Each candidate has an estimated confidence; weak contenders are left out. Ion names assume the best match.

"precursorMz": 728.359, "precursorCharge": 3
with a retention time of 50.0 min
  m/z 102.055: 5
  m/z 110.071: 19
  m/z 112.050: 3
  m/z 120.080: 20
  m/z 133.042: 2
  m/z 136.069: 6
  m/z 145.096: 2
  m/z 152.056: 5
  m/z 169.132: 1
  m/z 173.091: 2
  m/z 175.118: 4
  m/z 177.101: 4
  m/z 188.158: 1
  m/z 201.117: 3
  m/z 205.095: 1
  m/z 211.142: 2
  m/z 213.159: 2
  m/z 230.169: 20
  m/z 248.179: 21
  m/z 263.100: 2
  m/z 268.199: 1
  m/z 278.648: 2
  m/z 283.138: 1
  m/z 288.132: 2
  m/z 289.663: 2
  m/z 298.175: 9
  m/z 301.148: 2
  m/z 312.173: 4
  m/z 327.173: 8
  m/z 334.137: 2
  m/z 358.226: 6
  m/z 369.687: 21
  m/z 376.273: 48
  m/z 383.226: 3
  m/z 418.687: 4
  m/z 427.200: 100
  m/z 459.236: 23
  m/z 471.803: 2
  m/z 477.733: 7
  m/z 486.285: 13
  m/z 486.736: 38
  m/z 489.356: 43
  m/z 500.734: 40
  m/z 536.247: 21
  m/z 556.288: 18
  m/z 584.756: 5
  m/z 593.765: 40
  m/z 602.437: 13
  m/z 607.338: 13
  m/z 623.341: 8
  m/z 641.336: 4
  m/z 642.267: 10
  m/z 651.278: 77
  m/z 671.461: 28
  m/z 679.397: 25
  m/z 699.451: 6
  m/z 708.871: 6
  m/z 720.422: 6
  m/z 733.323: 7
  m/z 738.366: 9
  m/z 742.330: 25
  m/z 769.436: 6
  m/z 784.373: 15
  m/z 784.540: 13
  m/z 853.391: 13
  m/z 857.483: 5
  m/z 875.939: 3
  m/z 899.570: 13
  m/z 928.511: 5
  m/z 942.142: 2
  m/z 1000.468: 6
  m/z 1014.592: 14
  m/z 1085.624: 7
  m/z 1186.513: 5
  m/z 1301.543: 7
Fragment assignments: 376.273 is y1+ +K[TMT6plex] | 489.356 is y2+ +L | 602.437 is y3+ +L | 769.436 is y4+ +S[Phospho] | 358.226 is b1+ +[TMT6plex]-Q | 486.285 is b2+ +Q | 623.341 is b3+ +H | 312.173 is b3++ | 738.366 is b4+ +D | 369.687 is b4++ | 853.391 is b5+ +D | 427.200 is b5++ | 1000.468 is b6+ +F | 500.734 is b6++ | 536.247 is b7++ +A | 1186.513 is b8+ +D | 593.765 is b8++ | 1301.543 is b9+ +D | 651.278 is b9++ | 671.461 is y4-H3PO4+ | 784.540 is y5-H3PO4+ | 899.570 is y6-H3PO4+ | 1014.592 is y7-H3PO4+ | 1085.624 is y8-H3PO4+ | 418.687 is b5-NH3++ | 584.756 is b8-H2O++ | 642.267 is b9-H2O++ | 742.330 is b11-H3PO4++ | 263.100 is int DF | 334.137 is int DFA | 110.071 is imm H | 120.080 is imm F | 230.169 is whole tag
Top candidate: [TMT6plex]-QQHDDFADDIS[Phospho]LLK[TMT6plex] (confidence 0.99)
Molecular formula: C87[13C]8H150N21[15N]2O33P | Organism: Homo sapiens | Order not fixed by the main ion series: none

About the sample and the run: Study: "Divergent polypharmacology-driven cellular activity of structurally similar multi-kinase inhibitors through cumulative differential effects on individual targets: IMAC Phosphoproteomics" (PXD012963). The biological source of the sample is Homo sapiens. The sample: strain: NCI-H1155; material: cells; health: lung cancer cell line; dose: 1 µM; time: 3 h; extract: IMAC phosphopeptide enrichment; tmt channels: DMSO vehicle, foretinib, cabozantinib (duplicates each). The peptides come from proteins digested with trypsin. Measurements were performed with Q Exactive as the instrument.